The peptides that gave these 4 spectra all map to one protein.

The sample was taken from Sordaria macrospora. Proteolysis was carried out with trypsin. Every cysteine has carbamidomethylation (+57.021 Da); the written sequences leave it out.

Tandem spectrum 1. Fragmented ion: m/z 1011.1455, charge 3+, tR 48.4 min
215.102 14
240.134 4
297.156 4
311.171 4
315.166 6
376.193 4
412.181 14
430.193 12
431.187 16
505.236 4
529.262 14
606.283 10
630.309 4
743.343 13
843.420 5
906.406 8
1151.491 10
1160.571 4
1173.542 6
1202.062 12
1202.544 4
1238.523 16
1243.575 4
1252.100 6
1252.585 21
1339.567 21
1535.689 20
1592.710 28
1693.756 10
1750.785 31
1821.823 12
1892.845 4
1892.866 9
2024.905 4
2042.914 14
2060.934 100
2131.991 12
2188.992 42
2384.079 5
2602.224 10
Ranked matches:
* DVSQVTGGVGAPAAAGTGPVTSGGMYHTENSR	99%
Labelled peaks: 2060.934: y21, 2188.992: y23, 1750.785: y17, 1592.710: y15, 1339.567: y12, 1535.689: y14, 1238.523: y11, 2042.914: y21-H2O, 412.181: b4-H2O, 215.102: b2, 529.262: b5, 743.343: y6, 430.193: b4, 2131.991: y22, 1821.823: y18, 1151.491: y10, 1693.756: y16, 2602.224: y28, 606.283: y5, 1892.866: y19, 906.406: y7, 315.166: int. VSQ, 843.420: b9, 1243.575: y27-NH3^2, 240.134: int. APA, 630.309: b6, 376.193: y3, 505.236: y4, 311.171: int. APAA, 297.156: int. GAPA

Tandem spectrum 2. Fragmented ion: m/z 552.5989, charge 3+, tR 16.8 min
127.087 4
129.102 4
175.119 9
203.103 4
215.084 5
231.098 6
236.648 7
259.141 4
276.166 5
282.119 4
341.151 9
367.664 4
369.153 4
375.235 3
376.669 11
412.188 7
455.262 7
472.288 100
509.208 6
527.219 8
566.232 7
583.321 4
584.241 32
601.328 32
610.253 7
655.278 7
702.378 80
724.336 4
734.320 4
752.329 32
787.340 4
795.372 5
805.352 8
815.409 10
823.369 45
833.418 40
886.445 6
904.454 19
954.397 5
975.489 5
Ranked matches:
* GSHSSAGPAAMTEPVTR	99%
Labelled peaks: 472.288: y4, 702.378: y6, 823.369: b10, 833.418: y7, 601.328: y5, 584.241: b7, 752.329: b9, 904.454: y8, 376.669: b9^2, 815.409: y7-H2O, 175.119: y1, 341.151: b8^2, 805.352: b10-H2O, 527.219: b6, 412.188: b10^2, 455.262: y4-NH3, 566.232: b7-H2O, 236.648: y4^2, 886.445: y8-H2O, 509.208: b6-H2O, 231.098: int. TE, 276.166: y2, 795.372: a10, 975.489: y9, 367.664: b9-H2O^2, 734.320: b9-H2O, 724.336: a9, 259.141: y2-NH3, 583.321: y5-H2O, 282.119: b3, 203.103: int. TE-CO, 369.153: b4, 375.235: y3

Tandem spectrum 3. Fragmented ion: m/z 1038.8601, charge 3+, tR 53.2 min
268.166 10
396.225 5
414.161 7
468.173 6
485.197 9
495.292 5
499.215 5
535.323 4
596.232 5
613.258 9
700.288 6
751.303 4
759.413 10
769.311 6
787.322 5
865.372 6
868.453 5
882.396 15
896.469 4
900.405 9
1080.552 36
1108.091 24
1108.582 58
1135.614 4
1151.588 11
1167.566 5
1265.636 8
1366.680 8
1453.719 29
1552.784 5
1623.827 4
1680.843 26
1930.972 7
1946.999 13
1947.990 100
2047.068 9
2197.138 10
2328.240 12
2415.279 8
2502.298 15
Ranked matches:
* NPSDAQSSIPAVPAVGAVSTNAPSHGLSQAQR	99%
Labelled peaks: 1947.990: y20, 1080.552: y10, 1453.719: y14, 1680.843: y17, 1108.091: y23^2, 882.396: b9-H2O, 2502.298: y26, 2328.240: y24, 1151.588: y11, 759.413: y7, 2197.138: y23-H2O, 268.166: int. PAV, 900.405: b9, 2047.068: y21, 613.258: b6, 485.197: b5, 2415.279: y25, 1366.680: y13, 1265.636: y12, 1930.972: y20-NH3, 414.161: b4, 769.311: b8-H2O, 468.173: b5-NH3, 700.288: b7, 499.215: int. PSDAQ, 1167.566: b12, 495.292: int. PAVGAV, 787.322: b8, 396.225: int. PAVGA, 1552.784: y15, 596.232: b6-NH3, 535.323: int. PAVPAV, 1623.827: y16, 896.469: y8

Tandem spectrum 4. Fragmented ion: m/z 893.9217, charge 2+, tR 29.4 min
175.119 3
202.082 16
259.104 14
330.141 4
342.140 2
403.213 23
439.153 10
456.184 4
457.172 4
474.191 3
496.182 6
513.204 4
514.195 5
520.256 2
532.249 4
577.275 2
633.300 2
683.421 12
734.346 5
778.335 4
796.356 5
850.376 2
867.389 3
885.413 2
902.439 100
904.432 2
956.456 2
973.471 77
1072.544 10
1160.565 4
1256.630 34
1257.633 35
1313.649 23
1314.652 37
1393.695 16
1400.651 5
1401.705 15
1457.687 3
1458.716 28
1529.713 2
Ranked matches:
* NSGAGSGPSVAPATTEPMR	99%
Labelled peaks: 902.439: y8, 973.471: y9, 1314.652: y13 13C, 1257.633: y12 13C, 1256.630: y12, 1313.649: y13, 403.213: y3, 202.082: b2, 259.104: b3, 1072.544: y10, 514.195: b7-NH3, 796.356: b10-H2O, 734.346: y6, 330.141: b4, 456.184: b6-H2O, 513.204: b7-H2O, 457.172: b6-NH3, 532.249: y4, 867.389: b11-H2O, 175.119: y1, 1457.687: y15, 474.191: b6, 956.456: y9-NH3, 633.300: y5, 885.413: b11

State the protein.
Uncharacterized protein (SMACR_06091, A0A8S8ZSS7).

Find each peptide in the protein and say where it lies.
NPSDAQSSIPAVPAVGAVSTNAPSHGLSQAQR (130-161), DVSQVTGGVGAPAAAGTGPVTSGGMYHTENSR (222-253), GSHSSAGPAAMTEPVTR (495-511), NSGAGSGPSVAPATTEPMR (710-728).

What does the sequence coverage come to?
100 of 1006 amino acid residues (10%).